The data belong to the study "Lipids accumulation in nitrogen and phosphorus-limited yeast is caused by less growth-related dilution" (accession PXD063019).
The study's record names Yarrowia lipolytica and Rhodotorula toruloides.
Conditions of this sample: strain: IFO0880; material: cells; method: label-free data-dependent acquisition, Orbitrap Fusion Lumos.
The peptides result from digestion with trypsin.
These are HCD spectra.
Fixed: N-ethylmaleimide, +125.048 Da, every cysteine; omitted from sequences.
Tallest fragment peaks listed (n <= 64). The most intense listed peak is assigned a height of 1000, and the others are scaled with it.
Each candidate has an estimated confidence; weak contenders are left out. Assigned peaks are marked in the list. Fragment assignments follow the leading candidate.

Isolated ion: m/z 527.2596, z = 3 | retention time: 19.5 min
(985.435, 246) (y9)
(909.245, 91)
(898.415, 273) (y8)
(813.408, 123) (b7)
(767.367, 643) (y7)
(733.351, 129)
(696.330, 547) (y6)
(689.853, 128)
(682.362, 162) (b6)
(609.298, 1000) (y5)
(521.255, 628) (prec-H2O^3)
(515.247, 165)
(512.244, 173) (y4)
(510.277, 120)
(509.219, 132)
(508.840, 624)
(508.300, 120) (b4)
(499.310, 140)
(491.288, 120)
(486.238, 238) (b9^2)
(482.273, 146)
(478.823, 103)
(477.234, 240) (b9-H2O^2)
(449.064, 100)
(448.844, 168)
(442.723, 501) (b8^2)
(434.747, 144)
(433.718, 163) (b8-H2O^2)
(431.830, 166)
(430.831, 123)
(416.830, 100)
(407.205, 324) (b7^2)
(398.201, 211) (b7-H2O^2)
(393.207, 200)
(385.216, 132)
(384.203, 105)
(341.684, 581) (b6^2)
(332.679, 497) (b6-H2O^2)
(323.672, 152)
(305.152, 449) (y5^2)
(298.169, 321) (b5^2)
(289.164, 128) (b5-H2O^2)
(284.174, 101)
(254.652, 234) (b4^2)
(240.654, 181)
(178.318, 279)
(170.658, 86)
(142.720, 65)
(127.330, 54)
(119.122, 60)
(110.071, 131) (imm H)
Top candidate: RLTHSSMASPSYSR (almost certain, 99%)
Mods: none
Elemental formula: C65H106N22O22S
Precursor error: -0.2 ppm
Matched intensity: 66%
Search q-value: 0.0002
Measured neutral mass: 1578.757 Da